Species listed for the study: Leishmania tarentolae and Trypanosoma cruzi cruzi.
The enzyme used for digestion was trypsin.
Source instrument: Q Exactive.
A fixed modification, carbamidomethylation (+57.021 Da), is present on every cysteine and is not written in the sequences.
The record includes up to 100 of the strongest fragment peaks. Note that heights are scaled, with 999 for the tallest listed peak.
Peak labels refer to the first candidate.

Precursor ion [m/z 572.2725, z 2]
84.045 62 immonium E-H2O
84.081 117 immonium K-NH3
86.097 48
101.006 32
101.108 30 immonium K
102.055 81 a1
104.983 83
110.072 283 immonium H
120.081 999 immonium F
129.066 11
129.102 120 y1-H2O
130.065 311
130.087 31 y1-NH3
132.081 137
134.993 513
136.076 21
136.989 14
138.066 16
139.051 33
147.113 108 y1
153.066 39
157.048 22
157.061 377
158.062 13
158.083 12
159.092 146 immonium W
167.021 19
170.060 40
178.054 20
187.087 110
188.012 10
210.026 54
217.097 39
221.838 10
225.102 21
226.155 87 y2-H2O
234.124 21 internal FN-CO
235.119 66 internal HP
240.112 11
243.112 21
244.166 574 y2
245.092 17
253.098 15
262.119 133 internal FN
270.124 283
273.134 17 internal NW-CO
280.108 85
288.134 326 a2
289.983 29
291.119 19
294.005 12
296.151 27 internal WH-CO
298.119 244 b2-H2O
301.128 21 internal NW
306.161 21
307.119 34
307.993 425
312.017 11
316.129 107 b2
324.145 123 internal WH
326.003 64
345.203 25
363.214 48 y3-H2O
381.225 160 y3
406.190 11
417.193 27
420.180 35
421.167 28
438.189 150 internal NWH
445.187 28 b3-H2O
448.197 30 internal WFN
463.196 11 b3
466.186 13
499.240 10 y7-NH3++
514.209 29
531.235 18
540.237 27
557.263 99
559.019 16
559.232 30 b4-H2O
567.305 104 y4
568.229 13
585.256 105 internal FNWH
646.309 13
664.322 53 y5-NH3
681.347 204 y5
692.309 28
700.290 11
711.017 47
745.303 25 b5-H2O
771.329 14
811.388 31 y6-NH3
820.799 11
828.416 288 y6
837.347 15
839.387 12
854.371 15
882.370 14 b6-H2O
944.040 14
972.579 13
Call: EWFNWHPK (prob. 99%)
Calculated monoisotopic mass: 1142.5298 Da
Precursor mass error: +0.6 ppm
Observed mass: 1142.530 Da
Residues the ladder does not order: E1-W2